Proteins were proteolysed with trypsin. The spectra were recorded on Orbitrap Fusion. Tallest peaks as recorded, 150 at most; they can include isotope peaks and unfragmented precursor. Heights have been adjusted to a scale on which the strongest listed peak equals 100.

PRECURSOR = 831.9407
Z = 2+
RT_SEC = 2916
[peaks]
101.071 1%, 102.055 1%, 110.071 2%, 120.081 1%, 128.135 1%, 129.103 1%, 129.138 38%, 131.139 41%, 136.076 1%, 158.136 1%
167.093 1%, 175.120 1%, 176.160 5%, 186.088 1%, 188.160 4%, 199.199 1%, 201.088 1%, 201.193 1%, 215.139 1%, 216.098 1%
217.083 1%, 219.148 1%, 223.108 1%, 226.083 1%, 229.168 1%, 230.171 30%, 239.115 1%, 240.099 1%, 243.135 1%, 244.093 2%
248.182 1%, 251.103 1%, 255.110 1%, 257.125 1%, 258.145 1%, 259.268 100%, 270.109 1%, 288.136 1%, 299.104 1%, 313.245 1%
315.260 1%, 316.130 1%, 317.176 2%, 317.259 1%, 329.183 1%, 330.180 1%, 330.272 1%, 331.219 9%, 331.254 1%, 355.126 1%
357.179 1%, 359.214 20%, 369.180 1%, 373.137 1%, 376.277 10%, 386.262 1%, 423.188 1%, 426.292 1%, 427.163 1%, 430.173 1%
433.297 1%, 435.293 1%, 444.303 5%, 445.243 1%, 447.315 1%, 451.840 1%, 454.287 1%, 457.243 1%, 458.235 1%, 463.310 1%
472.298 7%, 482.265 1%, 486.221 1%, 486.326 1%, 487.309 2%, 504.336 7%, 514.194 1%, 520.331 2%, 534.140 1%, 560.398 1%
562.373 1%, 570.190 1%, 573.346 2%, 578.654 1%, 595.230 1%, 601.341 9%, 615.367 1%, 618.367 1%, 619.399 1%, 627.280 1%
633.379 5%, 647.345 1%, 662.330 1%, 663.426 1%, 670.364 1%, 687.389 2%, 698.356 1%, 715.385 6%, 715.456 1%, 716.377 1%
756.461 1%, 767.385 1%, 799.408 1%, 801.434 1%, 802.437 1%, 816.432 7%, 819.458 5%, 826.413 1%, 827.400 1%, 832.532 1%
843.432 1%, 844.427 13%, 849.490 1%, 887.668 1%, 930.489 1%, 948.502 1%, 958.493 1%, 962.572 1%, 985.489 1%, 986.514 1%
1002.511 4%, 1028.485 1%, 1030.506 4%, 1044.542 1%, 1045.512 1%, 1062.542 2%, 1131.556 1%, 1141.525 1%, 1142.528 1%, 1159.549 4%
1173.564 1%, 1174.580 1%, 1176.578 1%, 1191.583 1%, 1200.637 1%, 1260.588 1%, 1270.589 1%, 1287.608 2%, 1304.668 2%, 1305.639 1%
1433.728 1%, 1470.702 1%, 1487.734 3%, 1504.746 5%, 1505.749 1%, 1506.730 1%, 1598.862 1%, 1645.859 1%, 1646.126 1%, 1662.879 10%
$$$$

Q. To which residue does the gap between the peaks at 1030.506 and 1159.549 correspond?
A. gap=129.043; residue=glutamate (E); residue mass=129.043

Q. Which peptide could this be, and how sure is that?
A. [TMT6plex]-EIENEWEQK[TMT6plex] (prob. 0.99)

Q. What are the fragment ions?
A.
101.071 immonium Q
102.055 immonium E
128.135 tag reporter
129.138 tag reporter
131.139 tag reporter
230.171 tag ion
331.219 a1
355.126 internal-ENE-H2O
357.179 internal-IEN
359.214 b1
373.137 internal-ENE
376.277 y1
430.173 internal-NEW
444.303 a2
454.287 b2-H2O
472.298 b2
486.221 internal-IENE
486.326 y2-H2O
487.309 y2-NH3
504.336 y2
573.346 a3
601.341 b3
615.367 y3-H2O
633.379 y3
687.389 a4
698.356 b4-NH3
715.385 b4
816.432 a5
819.458 y4
826.413 b5-H2O
827.400 b5-NH3
844.427 b5
930.489 y5-H2O
948.502 y5
1002.511 a6
1030.506 b6
1044.542 y6-H2O
1045.512 y6-NH3
1062.542 y6
1131.556 a7
1159.549 b7
1191.583 y7
1270.589 b8-NH3
1287.608 b8
1304.668 y8
1662.879 precursor

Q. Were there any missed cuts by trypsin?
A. Missed sites: 0.

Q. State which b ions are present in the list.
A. b1, b2, b3, b4, b5, b6, b7 and b8.

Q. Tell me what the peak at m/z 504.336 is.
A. Ion y2 is the peak at m/z 504.336: the last 2 residues (QK), charge 1+.

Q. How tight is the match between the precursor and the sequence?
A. Referenced to the computed m/z of 831.9406, the error is +0.1 ppm.